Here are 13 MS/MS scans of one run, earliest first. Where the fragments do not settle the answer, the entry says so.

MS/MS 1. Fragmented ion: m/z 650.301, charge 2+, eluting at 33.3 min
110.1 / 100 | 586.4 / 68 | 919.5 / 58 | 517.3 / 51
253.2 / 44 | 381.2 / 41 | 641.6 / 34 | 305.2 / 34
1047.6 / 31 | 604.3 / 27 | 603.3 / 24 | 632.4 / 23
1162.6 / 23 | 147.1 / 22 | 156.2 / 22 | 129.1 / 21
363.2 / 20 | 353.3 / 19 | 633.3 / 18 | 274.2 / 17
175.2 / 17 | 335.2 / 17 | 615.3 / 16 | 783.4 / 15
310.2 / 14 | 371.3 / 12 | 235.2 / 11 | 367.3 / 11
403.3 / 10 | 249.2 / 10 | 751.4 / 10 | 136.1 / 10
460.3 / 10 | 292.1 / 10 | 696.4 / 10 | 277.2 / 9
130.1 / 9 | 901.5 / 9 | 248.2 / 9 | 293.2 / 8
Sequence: HN[Deamidated]GAPAFSPDGTK
Match confidence: almost certain
Also possible: none
Ion assignments:
110.1 / 100 (none) | 586.4 / 68 (none) | 919.5 / 58 (y9) | 517.3 / 51 (y5)
253.2 / 44 (b2) | 381.2 / 41 (b4) | 641.6 / 34 (precursor-H2O++) | 305.2 / 34 (y3)
1047.6 / 31 (y11) | 604.3 / 27 (y6) | 603.3 / 24 (none) | 632.4 / 23 (none)
1162.6 / 23 (y12) | 147.1 / 22 (y1) | 156.2 / 22 (none) | 129.1 / 21 (y1-H2O)
363.2 / 20 (b4-H2O) | 353.3 / 19 (a4) | 633.3 / 18 (none) | 274.2 / 17 (none)
175.2 / 17 (none) | 335.2 / 17 (none) | 615.3 / 16 (none) | 783.4 / 15 (b8)
310.2 / 14 (b3) | 371.3 / 12 (none) | 235.2 / 11 (b2-H2O) | 367.3 / 11 (y7-H2O++)
403.3 / 10 (none) | 249.2 / 10 (none) | 751.4 / 10 (y7) | 136.1 / 10 (none)
460.3 / 10 (b5-H2O or y9++) | 292.1 / 10 (b3-H2O) | 696.4 / 10 (b7) | 277.2 / 9 (none)
130.1 / 9 (none) | 901.5 / 9 (y9-H2O) | 248.2 / 9 (y2) | 293.2 / 8 (none)

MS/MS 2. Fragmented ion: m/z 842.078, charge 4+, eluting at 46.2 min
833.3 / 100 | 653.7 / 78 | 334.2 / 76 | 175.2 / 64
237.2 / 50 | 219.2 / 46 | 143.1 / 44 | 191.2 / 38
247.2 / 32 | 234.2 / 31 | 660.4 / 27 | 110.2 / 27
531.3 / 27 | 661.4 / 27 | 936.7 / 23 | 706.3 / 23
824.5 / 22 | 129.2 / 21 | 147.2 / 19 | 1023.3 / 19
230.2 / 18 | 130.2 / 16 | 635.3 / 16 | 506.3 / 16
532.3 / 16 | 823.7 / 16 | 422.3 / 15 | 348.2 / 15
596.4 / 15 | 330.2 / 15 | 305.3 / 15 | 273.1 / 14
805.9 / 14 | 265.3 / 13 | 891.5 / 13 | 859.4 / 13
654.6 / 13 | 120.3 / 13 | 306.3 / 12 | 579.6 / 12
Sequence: SMDMTQPEGEHSSHEGMEGMDMSHAESANSK as its M+1 isotope
Match confidence: highly likely
Also possible: none
Ion assignments:
833.3 / 100 (none) | 653.7 / 78 (none) | 334.2 / 76 (b3) | 175.2 / 64 (none)
237.2 / 50 (none) | 219.2 / 46 (b2) | 143.1 / 44 (none) | 191.2 / 38 (a2)
247.2 / 32 (none) | 234.2 / 31 (y2) | 660.4 / 27 (none) | 110.2 / 27 (none)
531.3 / 27 (y10++) | 661.4 / 27 (none) | 936.7 / 23 (b17++) | 706.3 / 23 (y7)
824.5 / 22 (none) | 129.2 / 21 (y1-H2O) | 147.2 / 19 (y1) | 1023.3 / 19 (none)
230.2 / 18 (none) | 130.2 / 16 (none) | 635.3 / 16 (y6) | 506.3 / 16 (y5)
532.3 / 16 (none) | 823.7 / 16 (none) | 422.3 / 15 (y8++) | 348.2 / 15 (y3)
596.4 / 15 (none) | 330.2 / 15 (y3-H2O) | 305.3 / 15 (none) | 273.1 / 14 (none)
805.9 / 14 (none) | 265.3 / 13 (none) | 891.5 / 13 (none) | 859.4 / 13 (none)
654.6 / 13 (none) | 120.3 / 13 (none) | 306.3 / 12 (none) | 579.6 / 12 (none)

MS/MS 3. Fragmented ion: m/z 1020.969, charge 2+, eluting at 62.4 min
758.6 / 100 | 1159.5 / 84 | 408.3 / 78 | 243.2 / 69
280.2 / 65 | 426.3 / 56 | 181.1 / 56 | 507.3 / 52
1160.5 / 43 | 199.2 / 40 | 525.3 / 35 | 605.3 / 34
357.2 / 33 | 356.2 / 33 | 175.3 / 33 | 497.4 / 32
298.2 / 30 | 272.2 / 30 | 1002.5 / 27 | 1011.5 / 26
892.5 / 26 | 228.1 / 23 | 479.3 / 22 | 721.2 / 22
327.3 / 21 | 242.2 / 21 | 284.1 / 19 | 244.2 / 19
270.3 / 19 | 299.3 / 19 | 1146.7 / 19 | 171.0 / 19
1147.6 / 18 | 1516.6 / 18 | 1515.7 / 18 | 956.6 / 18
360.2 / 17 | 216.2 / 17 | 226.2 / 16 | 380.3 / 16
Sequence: AGVPTVPGSDGPLGDDMN[Deamidated]ANR
Match confidence: less likely
Also possible: AGVPTVPGSDGPLGDDMNANR as its M+1 isotope - less likely
The 1 Da shift has two readings: isotope or deamidation.
Ion assignments for the leading candidate:
758.6 / 100 (none) | 1159.5 / 84 (none) | 408.3 / 78 (b5-H2O) | 243.2 / 69 (none)
280.2 / 65 (none) | 426.3 / 56 (b5) | 181.1 / 56 (none) | 507.3 / 52 (b6-H2O)
1160.5 / 43 (y11) | 199.2 / 40 (none) | 525.3 / 35 (b6) | 605.3 / 34 (none)
357.2 / 33 (none) | 356.2 / 33 (none) | 175.3 / 33 (y1) | 497.4 / 32 (a6)
298.2 / 30 (none) | 272.2 / 30 (y2-NH3) | 1002.5 / 27 (none) | 1011.5 / 26 (none)
892.5 / 26 (none) | 228.1 / 23 (b3) | 479.3 / 22 (none) | 721.2 / 22 (y6)
327.3 / 21 (none) | 242.2 / 21 (none) | 284.1 / 19 (none) | 244.2 / 19 (none)
270.3 / 19 (none) | 299.3 / 19 (none) | 1146.7 / 19 (none) | 171.0 / 19 (none)
1147.6 / 18 (none) | 1516.6 / 18 (y15) | 1515.7 / 18 (none) | 956.6 / 18 (none)
360.2 / 17 (y3) | 216.2 / 17 (none) | 226.2 / 16 (none) | 380.3 / 16 (none)

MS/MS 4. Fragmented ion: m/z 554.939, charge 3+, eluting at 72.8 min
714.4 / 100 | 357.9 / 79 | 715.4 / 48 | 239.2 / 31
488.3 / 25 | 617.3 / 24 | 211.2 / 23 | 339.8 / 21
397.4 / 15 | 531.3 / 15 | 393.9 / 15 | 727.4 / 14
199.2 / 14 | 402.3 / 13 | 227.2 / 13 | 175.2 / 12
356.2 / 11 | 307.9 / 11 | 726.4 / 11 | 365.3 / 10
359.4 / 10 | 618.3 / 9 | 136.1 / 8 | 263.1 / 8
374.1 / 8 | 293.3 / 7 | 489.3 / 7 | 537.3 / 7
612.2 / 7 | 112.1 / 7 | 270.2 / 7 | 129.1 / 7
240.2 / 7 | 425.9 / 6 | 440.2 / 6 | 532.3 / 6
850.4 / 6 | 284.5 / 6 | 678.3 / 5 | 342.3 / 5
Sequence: [Delta:H(2)C(2)]-VLYEM[Oxidation]DGVPEELAR
Match confidence: highly likely
Also possible: none
Ion assignments:
714.4 / 100 (y6) | 357.9 / 79 (y6++) | 715.4 / 48 (y6 13C) | 239.2 / 31 (b2)
488.3 / 25 (y4) | 617.3 / 24 (y5) | 211.2 / 23 (a2) | 339.8 / 21 (b5++)
397.4 / 15 (b6++) | 531.3 / 15 (b4) | 393.9 / 15 (none) | 727.4 / 14 (none)
199.2 / 14 (none) | 402.3 / 13 (b3) | 227.2 / 13 (none) | 175.2 / 12 (y1)
356.2 / 11 (none) | 307.9 / 11 (none) | 726.4 / 11 (none) | 365.3 / 10 (none)
359.4 / 10 (y3) | 618.3 / 9 (y5 13C) | 136.1 / 8 (imm(Y)) | 263.1 / 8 (none)
374.1 / 8 (none) | 293.3 / 7 (none) | 489.3 / 7 (y4 13C) | 537.3 / 7 (none)
612.2 / 7 (none) | 112.1 / 7 (none) | 270.2 / 7 (none) | 129.1 / 7 (none)
240.2 / 7 (none) | 425.9 / 6 (b7++) | 440.2 / 6 (none) | 532.3 / 6 (b4 13C)
850.4 / 6 (b7) | 284.5 / 6 (none) | 678.3 / 5 (b5) | 342.3 / 5 (y3-NH3)

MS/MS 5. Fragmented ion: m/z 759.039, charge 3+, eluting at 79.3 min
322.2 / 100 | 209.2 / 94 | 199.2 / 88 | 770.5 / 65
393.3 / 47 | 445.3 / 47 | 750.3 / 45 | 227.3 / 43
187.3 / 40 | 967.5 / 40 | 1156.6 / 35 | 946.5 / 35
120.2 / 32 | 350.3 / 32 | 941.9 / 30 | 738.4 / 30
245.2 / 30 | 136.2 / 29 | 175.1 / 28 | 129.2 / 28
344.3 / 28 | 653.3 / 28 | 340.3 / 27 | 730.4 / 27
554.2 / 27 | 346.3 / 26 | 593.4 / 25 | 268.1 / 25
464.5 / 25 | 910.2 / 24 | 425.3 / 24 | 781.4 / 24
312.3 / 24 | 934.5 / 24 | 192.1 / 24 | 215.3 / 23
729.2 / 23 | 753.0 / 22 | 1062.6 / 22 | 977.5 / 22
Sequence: LLW[Dioxidation]MQDHYPLTADDVVAQK
Match confidence: less likely
Also possible: LLWM[Dioxidation]QDHYPLTADDVVAQK - less likely
The peaks do not settle the modification site.
Ion assignments for the leading candidate:
322.2 / 100 (none) | 209.2 / 94 (b2-H2O) | 199.2 / 88 (a2) | 770.5 / 65 (none)
393.3 / 47 (none) | 445.3 / 47 (y4 or b3) | 750.3 / 45 (none) | 227.3 / 43 (b2)
187.3 / 40 (none) | 967.5 / 40 (none) | 1156.6 / 35 (y11) | 946.5 / 35 (y9)
120.2 / 32 (none) | 350.3 / 32 (none) | 941.9 / 30 (none) | 738.4 / 30 (none)
245.2 / 30 (none) | 136.2 / 29 (imm(Y)) | 175.1 / 28 (none) | 129.2 / 28 (y1-H2O or y2-H2O++)
344.3 / 28 (none) | 653.3 / 28 (none) | 340.3 / 27 (none) | 730.4 / 27 (none)
554.2 / 27 (none) | 346.3 / 26 (y3) | 593.4 / 25 (none) | 268.1 / 25 (none)
464.5 / 25 (none) | 910.2 / 24 (none) | 425.3 / 24 (none) | 781.4 / 24 (none)
312.3 / 24 (none) | 934.5 / 24 (none) | 192.1 / 24 (none) | 215.3 / 23 (none)
729.2 / 23 (y13++) | 753.0 / 22 (precursor-H2O+++) | 1062.6 / 22 (none) | 977.5 / 22 (none)

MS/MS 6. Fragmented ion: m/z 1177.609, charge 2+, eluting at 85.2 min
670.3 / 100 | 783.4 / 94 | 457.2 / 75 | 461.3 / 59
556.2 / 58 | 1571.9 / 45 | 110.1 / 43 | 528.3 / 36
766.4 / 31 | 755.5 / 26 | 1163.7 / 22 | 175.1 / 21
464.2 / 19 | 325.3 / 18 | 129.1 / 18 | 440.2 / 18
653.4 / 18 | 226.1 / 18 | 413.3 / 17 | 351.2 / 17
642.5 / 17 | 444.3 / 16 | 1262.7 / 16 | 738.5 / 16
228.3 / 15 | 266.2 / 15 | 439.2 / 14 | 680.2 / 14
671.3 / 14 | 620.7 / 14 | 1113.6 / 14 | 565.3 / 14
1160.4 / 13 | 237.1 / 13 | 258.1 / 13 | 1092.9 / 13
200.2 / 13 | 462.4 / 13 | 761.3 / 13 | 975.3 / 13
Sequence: W[Dioxidation]THVNIPLVVSTITGQDGQTR
Match confidence: highly likely
Also possible: none
Ion assignments:
670.3 / 100 (b5) | 783.4 / 94 (b6) | 457.2 / 75 (b3) | 461.3 / 59 (y4)
556.2 / 58 (b4) | 1571.9 / 45 (y15) | 110.1 / 43 (imm(H)) | 528.3 / 36 (a4)
766.4 / 31 (b6-NH3) | 755.5 / 26 (a6) | 1163.7 / 22 (y11 or a10) | 175.1 / 21 (y1)
464.2 / 19 (none) | 325.3 / 18 (none) | 129.1 / 18 (none) | 440.2 / 18 (none)
653.4 / 18 (b5-NH3) | 226.1 / 18 (none) | 413.3 / 17 (none) | 351.2 / 17 (none)
642.5 / 17 (a5) | 444.3 / 16 (y4-NH3) | 1262.7 / 16 (y12) | 738.5 / 16 (none)
228.3 / 15 (none) | 266.2 / 15 (none) | 439.2 / 14 (b3-H2O) | 680.2 / 14 (none)
671.3 / 14 (b5 13C) | 620.7 / 14 (none) | 1113.6 / 14 (none) | 565.3 / 14 (none)
1160.4 / 13 (none) | 237.1 / 13 (none) | 258.1 / 13 (y2-H2O) | 1092.9 / 13 (none)
200.2 / 13 (none) | 462.4 / 13 (y4 13C) | 761.3 / 13 (y7) | 975.3 / 13 (none)

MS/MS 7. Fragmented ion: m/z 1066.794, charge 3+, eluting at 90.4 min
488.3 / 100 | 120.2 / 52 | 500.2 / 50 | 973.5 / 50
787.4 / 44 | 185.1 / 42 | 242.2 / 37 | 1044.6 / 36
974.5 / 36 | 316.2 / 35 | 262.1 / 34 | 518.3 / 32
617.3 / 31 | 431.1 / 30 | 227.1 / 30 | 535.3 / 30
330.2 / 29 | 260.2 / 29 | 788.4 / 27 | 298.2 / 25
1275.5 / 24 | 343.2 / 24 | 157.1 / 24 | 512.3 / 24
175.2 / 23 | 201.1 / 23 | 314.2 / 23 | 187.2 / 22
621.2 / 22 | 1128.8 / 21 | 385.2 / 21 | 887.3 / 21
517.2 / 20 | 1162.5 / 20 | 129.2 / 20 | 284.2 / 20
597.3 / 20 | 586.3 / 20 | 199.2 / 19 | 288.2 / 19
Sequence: EGFDSLPESSEEEDDMLDKAWGLEPESR as its M+1 isotope
Match confidence: highly likely
Also possible: none
Ion assignments:
488.3 / 100 (y4) | 120.2 / 52 (imm(F)) | 500.2 / 50 (none) | 973.5 / 50 (y8)
787.4 / 44 (y7) | 185.1 / 42 (none) | 242.2 / 37 (none) | 1044.6 / 36 (y9)
974.5 / 36 (y8 13C) | 316.2 / 35 (b3-H2O) | 262.1 / 34 (y2) | 518.3 / 32 (b5-H2O)
617.3 / 31 (y5) | 431.1 / 30 (b4-H2O) | 227.1 / 30 (none) | 535.3 / 30 (none)
330.2 / 29 (none) | 260.2 / 29 (none) | 788.4 / 27 (y7 13C) | 298.2 / 25 (none)
1275.5 / 24 (y22++) | 343.2 / 24 (none) | 157.1 / 24 (y1-H2O) | 512.3 / 24 (none)
175.2 / 23 (y1) | 201.1 / 23 (none) | 314.2 / 23 (none) | 187.2 / 22 (b2)
621.2 / 22 (a6) | 1128.8 / 21 (none) | 385.2 / 21 (none) | 887.3 / 21 (none)
517.2 / 20 (none) | 1162.5 / 20 (none) | 129.2 / 20 (none) | 284.2 / 20 (none)
597.3 / 20 (none) | 586.3 / 20 (none) | 199.2 / 19 (none) | 288.2 / 19 (none)

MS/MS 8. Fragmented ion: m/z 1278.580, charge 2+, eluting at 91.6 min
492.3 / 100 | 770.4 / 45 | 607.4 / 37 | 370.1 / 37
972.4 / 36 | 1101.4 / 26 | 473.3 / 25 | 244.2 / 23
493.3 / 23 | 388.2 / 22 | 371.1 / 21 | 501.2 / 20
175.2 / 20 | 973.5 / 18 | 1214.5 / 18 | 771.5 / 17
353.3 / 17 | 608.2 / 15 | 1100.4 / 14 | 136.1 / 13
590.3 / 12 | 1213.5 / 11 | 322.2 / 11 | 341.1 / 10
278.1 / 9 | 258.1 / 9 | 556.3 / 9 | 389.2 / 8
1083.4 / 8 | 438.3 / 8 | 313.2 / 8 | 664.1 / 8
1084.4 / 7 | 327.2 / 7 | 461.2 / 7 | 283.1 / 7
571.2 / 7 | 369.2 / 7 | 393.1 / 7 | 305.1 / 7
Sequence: DQSGIYNYDSSLLQSDYN[Deamidated]GLFR
Match confidence: highly likely
Also possible: none
Ion assignments:
492.3 / 100 (y4) | 770.4 / 45 (y6) | 607.4 / 37 (y5) | 370.1 / 37 (b4-H2O)
972.4 / 36 (y8) | 1101.4 / 26 (none) | 473.3 / 25 (a5) | 244.2 / 23 (b2)
493.3 / 23 (y4 13C) | 388.2 / 22 (b4) | 371.1 / 21 (none) | 501.2 / 20 (b5)
175.2 / 20 (y1) | 973.5 / 18 (y8 13C) | 1214.5 / 18 (none) | 771.5 / 17 (y6 13C)
353.3 / 17 (none) | 608.2 / 15 (y5 13C) | 1100.4 / 14 (none) | 136.1 / 13 (imm(Y))
590.3 / 12 (y5-NH3) | 1213.5 / 11 (b11-NH3) | 322.2 / 11 (y2) | 341.1 / 10 (none)
278.1 / 9 (none) | 258.1 / 9 (none) | 556.3 / 9 (none) | 389.2 / 8 (b4 13C)
1083.4 / 8 (none) | 438.3 / 8 (none) | 313.2 / 8 (b3-H2O) | 664.1 / 8 (y11++)
1084.4 / 7 (none) | 327.2 / 7 (none) | 461.2 / 7 (none) | 283.1 / 7 (none)
571.2 / 7 (none) | 369.2 / 7 (none) | 393.1 / 7 (none) | 305.1 / 7 (y2-NH3)

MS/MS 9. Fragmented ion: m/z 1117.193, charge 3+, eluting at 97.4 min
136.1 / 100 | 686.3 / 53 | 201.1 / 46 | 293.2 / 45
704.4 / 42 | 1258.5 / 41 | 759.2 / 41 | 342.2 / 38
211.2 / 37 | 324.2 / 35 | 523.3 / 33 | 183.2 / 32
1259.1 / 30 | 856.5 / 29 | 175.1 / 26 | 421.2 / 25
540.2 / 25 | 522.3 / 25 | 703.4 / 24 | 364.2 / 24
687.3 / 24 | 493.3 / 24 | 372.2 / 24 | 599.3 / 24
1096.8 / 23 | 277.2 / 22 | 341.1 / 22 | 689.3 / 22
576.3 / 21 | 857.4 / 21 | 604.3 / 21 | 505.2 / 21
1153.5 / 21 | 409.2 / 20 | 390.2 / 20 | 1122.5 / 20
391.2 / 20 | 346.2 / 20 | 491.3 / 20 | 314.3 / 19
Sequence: EAYEQTLPLLSEYSTW[Dioxidation]VGQHEGLYNAYR
Match confidence: less likely
Also possible: none
Ion assignments:
136.1 / 100 (imm(Y)) | 686.3 / 53 (y5) | 201.1 / 46 (b2) | 293.2 / 45 (none)
704.4 / 42 (none) | 1258.5 / 41 (y21++) | 759.2 / 41 (none) | 342.2 / 38 (none)
211.2 / 37 (none) | 324.2 / 35 (none) | 523.3 / 33 (y4) | 183.2 / 32 (none)
1259.1 / 30 (none) | 856.5 / 29 (y7) | 175.1 / 26 (y1) | 421.2 / 25 (none)
540.2 / 25 (none) | 522.3 / 25 (none) | 703.4 / 24 (none) | 364.2 / 24 (b3)
687.3 / 24 (y5 13C) | 493.3 / 24 (b4 or y8++) | 372.2 / 24 (none) | 599.3 / 24 (none)
1096.8 / 23 (y18++) | 277.2 / 22 (none) | 341.1 / 22 (none) | 689.3 / 22 (none)
576.3 / 21 (y14+++) | 857.4 / 21 (none) | 604.3 / 21 (b5-NH3) | 505.2 / 21 (y4-H2O)
1153.5 / 21 (y19++) | 409.2 / 20 (y3) | 390.2 / 20 (none) | 1122.5 / 20 (y9)
391.2 / 20 (none) | 346.2 / 20 (b3-H2O) | 491.3 / 20 (none) | 314.3 / 19 (none)

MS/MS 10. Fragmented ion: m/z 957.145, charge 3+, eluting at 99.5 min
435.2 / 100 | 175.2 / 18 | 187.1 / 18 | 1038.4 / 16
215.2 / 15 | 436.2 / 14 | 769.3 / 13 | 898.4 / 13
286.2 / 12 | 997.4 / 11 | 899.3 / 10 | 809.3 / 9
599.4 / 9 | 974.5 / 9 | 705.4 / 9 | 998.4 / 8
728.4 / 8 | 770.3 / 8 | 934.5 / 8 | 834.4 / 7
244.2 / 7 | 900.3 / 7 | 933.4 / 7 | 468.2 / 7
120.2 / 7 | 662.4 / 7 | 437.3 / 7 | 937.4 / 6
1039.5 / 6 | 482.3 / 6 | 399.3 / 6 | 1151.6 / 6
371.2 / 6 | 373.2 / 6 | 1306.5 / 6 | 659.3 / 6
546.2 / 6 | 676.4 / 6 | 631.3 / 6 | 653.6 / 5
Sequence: TLFSNLSDQDGGAIVAQLTQM[Oxidation]NIPYR as its M+1 isotope
Match confidence: highly likely
Also possible: none
Ion assignments:
435.2 / 100 (y3) | 175.2 / 18 (y1) | 187.1 / 18 (a2) | 1038.4 / 16 (y8)
215.2 / 15 (b2) | 436.2 / 14 (y3 13C) | 769.3 / 13 (none) | 898.4 / 13 (none)
286.2 / 12 (none) | 997.4 / 11 (none) | 899.3 / 10 (none) | 809.3 / 9 (y6)
599.4 / 9 (none) | 974.5 / 9 (none) | 705.4 / 9 (none) | 998.4 / 8 (none)
728.4 / 8 (none) | 770.3 / 8 (none) | 934.5 / 8 (none) | 834.4 / 7 (none)
244.2 / 7 (none) | 900.3 / 7 (none) | 933.4 / 7 (none) | 468.2 / 7 (none)
120.2 / 7 (imm(F)) | 662.4 / 7 (y5) | 437.3 / 7 (none) | 937.4 / 6 (y7)
1039.5 / 6 (y8 13C) | 482.3 / 6 (none) | 399.3 / 6 (none) | 1151.6 / 6 (y9)
371.2 / 6 (none) | 373.2 / 6 (none) | 1306.5 / 6 (b13) | 659.3 / 6 (b6-NH3)
546.2 / 6 (b5-NH3) | 676.4 / 6 (b6) | 631.3 / 6 (none) | 653.6 / 5 (none)

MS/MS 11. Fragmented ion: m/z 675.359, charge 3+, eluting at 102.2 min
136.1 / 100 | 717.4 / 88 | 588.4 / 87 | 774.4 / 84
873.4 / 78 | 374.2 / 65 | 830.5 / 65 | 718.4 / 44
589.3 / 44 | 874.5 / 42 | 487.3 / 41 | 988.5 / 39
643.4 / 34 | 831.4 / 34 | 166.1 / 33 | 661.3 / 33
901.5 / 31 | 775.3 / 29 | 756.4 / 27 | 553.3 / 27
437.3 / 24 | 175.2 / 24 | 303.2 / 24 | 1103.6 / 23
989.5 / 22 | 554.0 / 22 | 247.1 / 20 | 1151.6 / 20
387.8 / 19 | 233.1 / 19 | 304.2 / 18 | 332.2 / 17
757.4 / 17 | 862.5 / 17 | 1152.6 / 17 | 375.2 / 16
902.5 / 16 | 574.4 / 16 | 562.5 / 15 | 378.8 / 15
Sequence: K[Carbamidomethyl]STAESIVYSALETLAQR
Match confidence: more likely than not
Also possible: [Carbamidomethyl]-KSTAESIVYSALETLAQR - less likely
The peaks do not settle the modification site.
Ion assignments for the leading candidate:
136.1 / 100 (imm(Y)) | 717.4 / 88 (y6) | 588.4 / 87 (y5) | 774.4 / 84 (b7)
873.4 / 78 (b8) | 374.2 / 65 (y3 or b3) | 830.5 / 65 (y7) | 718.4 / 44 (y6 13C)
589.3 / 44 (y5 13C) | 874.5 / 42 (b8 13C) | 487.3 / 41 (y4) | 988.5 / 39 (y9)
643.4 / 34 (none) | 831.4 / 34 (y7 13C) | 166.1 / 33 (none) | 661.3 / 33 (b6)
901.5 / 31 (y8) | 775.3 / 29 (b7 13C) | 756.4 / 27 (b7-H2O) | 553.3 / 27 (b10-H2O++)
437.3 / 24 (b8++) | 175.2 / 24 (y1) | 303.2 / 24 (y2) | 1103.6 / 23 (none)
989.5 / 22 (y9 13C) | 554.0 / 22 (none) | 247.1 / 20 (none) | 1151.6 / 20 (y10)
387.8 / 19 (b7++) | 233.1 / 19 (none) | 304.2 / 18 (none) | 332.2 / 17 (none)
757.4 / 17 (b7-H2O 13C) | 862.5 / 17 (none) | 1152.6 / 17 (y10 13C) | 375.2 / 16 (none)
902.5 / 16 (y8 13C) | 574.4 / 16 (b5) | 562.5 / 15 (b10++) | 378.8 / 15 (none)

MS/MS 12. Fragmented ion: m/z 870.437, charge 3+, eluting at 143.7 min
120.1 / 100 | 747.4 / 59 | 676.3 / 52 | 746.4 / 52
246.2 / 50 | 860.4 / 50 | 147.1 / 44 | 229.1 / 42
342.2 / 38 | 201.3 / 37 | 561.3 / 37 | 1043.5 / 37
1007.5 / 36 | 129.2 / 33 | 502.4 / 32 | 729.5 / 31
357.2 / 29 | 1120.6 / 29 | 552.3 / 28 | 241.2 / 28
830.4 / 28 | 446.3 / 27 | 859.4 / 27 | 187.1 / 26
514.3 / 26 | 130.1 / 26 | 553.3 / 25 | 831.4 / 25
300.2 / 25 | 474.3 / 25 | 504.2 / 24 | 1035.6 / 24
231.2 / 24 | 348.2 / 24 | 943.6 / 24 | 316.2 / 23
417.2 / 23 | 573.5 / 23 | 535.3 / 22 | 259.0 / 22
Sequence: LDIATGETIEFAEVLM[Oxidation]IAN[Deamidated]GEEVK
Match confidence: almost certain
Also possible: none
Ion assignments:
120.1 / 100 (imm(F)) | 747.4 / 59 (y7) | 676.3 / 52 (y6) | 746.4 / 52 (none)
246.2 / 50 (y2) | 860.4 / 50 (y8) | 147.1 / 44 (y1) | 229.1 / 42 (b2)
342.2 / 38 (b3) | 201.3 / 37 (a2) | 561.3 / 37 (y5) | 1043.5 / 37 (b10)
1007.5 / 36 (y9) | 129.2 / 33 (y1-H2O) | 502.4 / 32 (none) | 729.5 / 31 (none)
357.2 / 29 (y3-H2O) | 1120.6 / 29 (y10) | 552.3 / 28 (none) | 241.2 / 28 (none)
830.4 / 28 (none) | 446.3 / 27 (none) | 859.4 / 27 (none) | 187.1 / 26 (none)
514.3 / 26 (b5) | 130.1 / 26 (none) | 553.3 / 25 (none) | 831.4 / 25 (none)
300.2 / 25 (none) | 474.3 / 25 (none) | 504.2 / 24 (y4) | 1035.6 / 24 (none)
231.2 / 24 (none) | 348.2 / 24 (none) | 943.6 / 24 (none) | 316.2 / 23 (none)
417.2 / 23 (none) | 573.5 / 23 (none) | 535.3 / 22 (none) | 259.0 / 22 (none)

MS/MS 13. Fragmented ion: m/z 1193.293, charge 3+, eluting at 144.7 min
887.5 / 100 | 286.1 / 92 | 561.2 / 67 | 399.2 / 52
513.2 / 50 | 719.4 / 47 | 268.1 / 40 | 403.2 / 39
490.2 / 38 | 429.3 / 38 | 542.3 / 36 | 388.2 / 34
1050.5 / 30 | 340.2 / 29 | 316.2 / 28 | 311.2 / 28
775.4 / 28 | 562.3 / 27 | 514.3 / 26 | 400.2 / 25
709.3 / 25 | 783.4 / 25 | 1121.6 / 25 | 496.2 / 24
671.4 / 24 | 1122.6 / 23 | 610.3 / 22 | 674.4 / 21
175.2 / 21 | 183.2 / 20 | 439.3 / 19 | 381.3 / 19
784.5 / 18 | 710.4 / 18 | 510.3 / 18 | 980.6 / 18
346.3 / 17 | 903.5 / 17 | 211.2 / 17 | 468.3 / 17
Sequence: [Acetyl]-DQLNPVPAM[Oxidation]LLGALNLTPIEVAQAFQTIASGGNR
Match confidence: about even
Also possible: none
Ion assignments:
887.5 / 100 (none) | 286.1 / 92 (b2) | 561.2 / 67 (y6) | 399.2 / 52 (b3)
513.2 / 50 (b4) | 719.4 / 47 (none) | 268.1 / 40 (b2-H2O) | 403.2 / 39 (y4)
490.2 / 38 (y5) | 429.3 / 38 (none) | 542.3 / 36 (none) | 388.2 / 34 (y8++)
1050.5 / 30 (y10) | 340.2 / 29 (none) | 316.2 / 28 (none) | 311.2 / 28 (none)
775.4 / 28 (y8) | 562.3 / 27 (y6 13C) | 514.3 / 26 (none) | 400.2 / 25 (none)
709.3 / 25 (b6) | 783.4 / 25 (none) | 1121.6 / 25 (y11) | 496.2 / 24 (b4-NH3)
671.4 / 24 (none) | 1122.6 / 23 (none) | 610.3 / 22 (b5) | 674.4 / 21 (y7)
175.2 / 21 (y1) | 183.2 / 20 (none) | 439.3 / 19 (b8++) | 381.3 / 19 (b3-H2O)
784.5 / 18 (none) | 710.4 / 18 (none) | 510.3 / 18 (none) | 980.6 / 18 (none)
346.3 / 17 (none) | 903.5 / 17 (y9) | 211.2 / 17 (none) | 468.3 / 17 (none)

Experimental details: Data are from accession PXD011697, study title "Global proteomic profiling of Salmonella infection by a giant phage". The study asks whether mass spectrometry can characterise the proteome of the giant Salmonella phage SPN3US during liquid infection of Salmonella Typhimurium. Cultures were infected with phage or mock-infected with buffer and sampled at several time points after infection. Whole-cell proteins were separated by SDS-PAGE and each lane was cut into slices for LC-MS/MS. Conditions of this sample: organism: Salmonella enterica serovar Typhimurium; material: cells; medium: M9CA medium with glucose. Digestion was done with trypsin. Recorded on Orbitrap Fusion Lumos. Fragment m/z values are accurate only to about 0.5.